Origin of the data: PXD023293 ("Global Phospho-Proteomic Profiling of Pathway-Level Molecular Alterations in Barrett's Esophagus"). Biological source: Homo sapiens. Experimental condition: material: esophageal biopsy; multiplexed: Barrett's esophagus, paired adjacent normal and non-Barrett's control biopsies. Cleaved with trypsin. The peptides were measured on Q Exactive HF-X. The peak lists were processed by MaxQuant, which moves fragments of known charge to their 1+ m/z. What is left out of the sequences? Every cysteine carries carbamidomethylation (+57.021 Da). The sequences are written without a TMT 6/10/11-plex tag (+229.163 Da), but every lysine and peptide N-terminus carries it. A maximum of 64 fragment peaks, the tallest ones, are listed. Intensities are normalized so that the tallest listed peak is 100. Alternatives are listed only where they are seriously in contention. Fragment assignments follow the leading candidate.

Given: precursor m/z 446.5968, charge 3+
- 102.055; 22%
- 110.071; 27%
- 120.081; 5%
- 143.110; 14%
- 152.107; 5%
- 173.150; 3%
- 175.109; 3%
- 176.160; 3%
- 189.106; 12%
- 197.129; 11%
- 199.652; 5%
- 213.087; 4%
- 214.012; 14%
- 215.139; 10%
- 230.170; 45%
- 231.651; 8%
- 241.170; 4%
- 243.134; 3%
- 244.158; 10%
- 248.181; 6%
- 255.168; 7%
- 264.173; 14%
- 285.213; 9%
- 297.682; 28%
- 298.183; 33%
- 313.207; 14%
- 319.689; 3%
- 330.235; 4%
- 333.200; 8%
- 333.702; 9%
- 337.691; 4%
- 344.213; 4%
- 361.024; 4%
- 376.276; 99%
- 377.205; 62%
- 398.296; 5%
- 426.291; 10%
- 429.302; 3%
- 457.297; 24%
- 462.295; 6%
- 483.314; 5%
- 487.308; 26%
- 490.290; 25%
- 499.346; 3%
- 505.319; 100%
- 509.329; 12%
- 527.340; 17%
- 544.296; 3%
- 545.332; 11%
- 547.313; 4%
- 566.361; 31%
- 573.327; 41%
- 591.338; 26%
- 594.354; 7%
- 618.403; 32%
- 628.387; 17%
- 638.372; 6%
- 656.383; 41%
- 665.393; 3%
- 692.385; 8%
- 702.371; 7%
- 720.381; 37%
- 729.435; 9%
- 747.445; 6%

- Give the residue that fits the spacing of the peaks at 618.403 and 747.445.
  The separation is 129.042, consistent with glutamate (E) at residue mass 129.043.

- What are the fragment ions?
  102.06 = imm(E) | 197.13 = internal LT-H2O | 215.14 = internal LT | 230.17 = whole tag | 243.13 = internal EL | 244.16 = y2-H2O++ | 376.28 = y1+ | 377.21 = b1+ | 426.29 = b2-CH4SO+ | 462.30 = a2+ | 487.31 = y2-H2O+ | 490.29 = b2+ | 505.32 = y2+ | 527.34 = b3-CH4SO+ | 573.33 = b3-H2O+ | 591.34 = b3+ | 618.40 = y3+ | 656.38 = b4-CH4SO+ | 692.39 = a4+ | 702.37 = b4-H2O+ | 720.38 = b4+ | 729.44 = y4-H2O+ | 747.45 = y4+

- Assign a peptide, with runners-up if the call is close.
  M(+15.99)LTELEK
Estimated confidence: firm

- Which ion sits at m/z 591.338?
  Assignment for m/z 591.338: b3+, i.e. the first 3 residues (MLT), charge 1+.

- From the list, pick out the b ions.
  b1, b2, b3 and b4.

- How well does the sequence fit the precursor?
  Using the theoretical m/z of 446.5965, one obtains an error of +0.6 ppm.